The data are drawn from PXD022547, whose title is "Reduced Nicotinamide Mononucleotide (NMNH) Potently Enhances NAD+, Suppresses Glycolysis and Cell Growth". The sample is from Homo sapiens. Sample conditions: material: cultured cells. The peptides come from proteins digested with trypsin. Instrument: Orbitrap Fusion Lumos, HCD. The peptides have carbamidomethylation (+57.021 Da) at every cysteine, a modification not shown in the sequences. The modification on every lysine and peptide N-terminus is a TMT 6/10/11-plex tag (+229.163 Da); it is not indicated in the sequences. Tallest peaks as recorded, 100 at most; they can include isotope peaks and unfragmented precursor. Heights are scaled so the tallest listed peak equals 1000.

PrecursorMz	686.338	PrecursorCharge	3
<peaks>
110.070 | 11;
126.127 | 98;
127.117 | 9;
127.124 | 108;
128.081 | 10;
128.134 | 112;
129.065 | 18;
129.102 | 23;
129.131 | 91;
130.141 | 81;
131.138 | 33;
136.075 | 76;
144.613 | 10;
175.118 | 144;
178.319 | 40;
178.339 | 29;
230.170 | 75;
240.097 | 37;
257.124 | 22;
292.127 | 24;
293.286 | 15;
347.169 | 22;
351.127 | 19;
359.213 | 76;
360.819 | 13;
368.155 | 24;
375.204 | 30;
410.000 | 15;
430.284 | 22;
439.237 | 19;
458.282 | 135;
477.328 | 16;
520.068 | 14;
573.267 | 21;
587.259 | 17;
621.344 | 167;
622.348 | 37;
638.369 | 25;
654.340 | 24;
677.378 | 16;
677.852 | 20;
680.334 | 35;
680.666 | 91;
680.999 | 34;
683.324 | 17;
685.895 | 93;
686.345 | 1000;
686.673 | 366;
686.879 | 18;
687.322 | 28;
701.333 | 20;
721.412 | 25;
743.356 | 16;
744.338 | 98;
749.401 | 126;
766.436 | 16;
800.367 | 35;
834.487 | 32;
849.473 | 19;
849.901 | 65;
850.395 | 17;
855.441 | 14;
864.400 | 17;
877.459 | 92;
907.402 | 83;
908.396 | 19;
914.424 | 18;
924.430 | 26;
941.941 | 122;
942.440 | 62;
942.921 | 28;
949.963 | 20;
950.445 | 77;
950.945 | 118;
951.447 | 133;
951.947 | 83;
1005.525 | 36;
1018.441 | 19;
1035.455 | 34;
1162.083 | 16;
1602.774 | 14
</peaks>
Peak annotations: y_1 at 175.118, y_3 at 347.169, y_9 at 924.430, y_14 2+ at 800.367, y_15 2+ at 849.901, b_1 at 359.213, b_2 at 458.282, b_3 at 621.344, b_4 at 749.401, b_5 at 877.459, b_6 at 1005.525, b_15 2+ at 941.941, y_8-H2O at 743.356, y_8-NH3 at 744.338, y_9-NH3 at 907.402, y_10-NH3 at 1035.455, a_2 at 430.284, a_4 at 721.412, precursor-H2O 3+ at 680.334, precursor-NH3 3+ at 680.666, QQ internal at 257.124, YQ internal at 292.127, Y immonium at 136.075, tag ion at 230.170, tag reporter at 126.127, tag reporter at 127.124, tag reporter at 128.134, tag reporter at 129.131, tag reporter at 130.141, tag reporter at 131.138, b_3 iso1 at 622.348, precursor-NH3 3+ iso1 at 680.999, y_15 2+ iso1 at 850.395, b_15 2+ iso1 at 942.440
Plausible peptides:
- EVYQQQQYGSGGRGN(deam)R (confidence 98%)
Chemical formula: C83[13C]4H134N27[15N]O30
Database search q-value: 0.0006
Protein's organism: Homo sapiens
Order not shown by the fragments: Y8-R13, G14-N15